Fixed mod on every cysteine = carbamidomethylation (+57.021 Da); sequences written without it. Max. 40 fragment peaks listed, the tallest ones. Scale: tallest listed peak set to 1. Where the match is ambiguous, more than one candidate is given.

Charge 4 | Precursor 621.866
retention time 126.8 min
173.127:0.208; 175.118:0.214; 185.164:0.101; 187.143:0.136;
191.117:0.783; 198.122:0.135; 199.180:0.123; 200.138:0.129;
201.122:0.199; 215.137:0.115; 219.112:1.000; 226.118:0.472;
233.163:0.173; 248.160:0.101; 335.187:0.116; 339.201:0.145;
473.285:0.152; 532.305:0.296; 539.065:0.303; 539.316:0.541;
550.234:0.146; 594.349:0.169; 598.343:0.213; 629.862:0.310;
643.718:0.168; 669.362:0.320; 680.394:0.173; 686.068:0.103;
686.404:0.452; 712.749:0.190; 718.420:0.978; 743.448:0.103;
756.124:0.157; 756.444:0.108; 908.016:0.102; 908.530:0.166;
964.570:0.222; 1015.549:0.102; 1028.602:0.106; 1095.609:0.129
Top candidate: AFIPQLLSRLHIEALLHGNITK
Conf.: 90%
Modified residues: none; Theoretical neutral mass: 2483.4376 Da; Intensity explained: 77%; Source protein: Insulin-degrading enzyme (Ide, Q9JHR7); Protein positions: 714-735; Protein's organism: Mus musculus; Observed mass: 2483.435 Da; Residues whose order the peaks leave open: A1-F2, L7-I12, E13-L16, G18-I20, T21-K22
Fragment ions:
m/z 173.13: int. LS-CO
m/z 187.14: int. IT-CO
m/z 191.12: a2+
m/z 198.12: int. PQ-CO
m/z 201.12: int. LS
m/z 215.14: int. IT
m/z 219.11: b2+
m/z 226.12: int. PQ
m/z 248.16: y2+
m/z 335.19: y6++
m/z 339.20: int. IPQ
m/z 532.31: y5+
m/z 539.07: y19++++
m/z 539.32: int. PQLLS
m/z 629.86: b11-H2O++
m/z 669.36: y6+
m/z 686.07: y18+++
m/z 686.40: b12-H2O++
m/z 718.42: y19+++
m/z 756.12: y20+++
m/z 908.02: y16++
m/z 908.53: b16++
m/z 964.57: y17++
m/z 1028.60: y18++
m/z 1095.61: y10+

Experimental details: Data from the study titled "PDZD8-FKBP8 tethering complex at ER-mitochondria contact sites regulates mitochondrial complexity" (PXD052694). The material is from Mus musculus. The sample: strain: Neuro2a; material: cells; genotype: Pdzd8-V5-TurboID knock-in; treatment: biotin; dose: 50 µM; time: 30 min; medium: DMEM complete; extract: streptavidin-enriched biotinylated peptides. Proteolysis was carried out with trypsin. MS instrument: Q Exactive.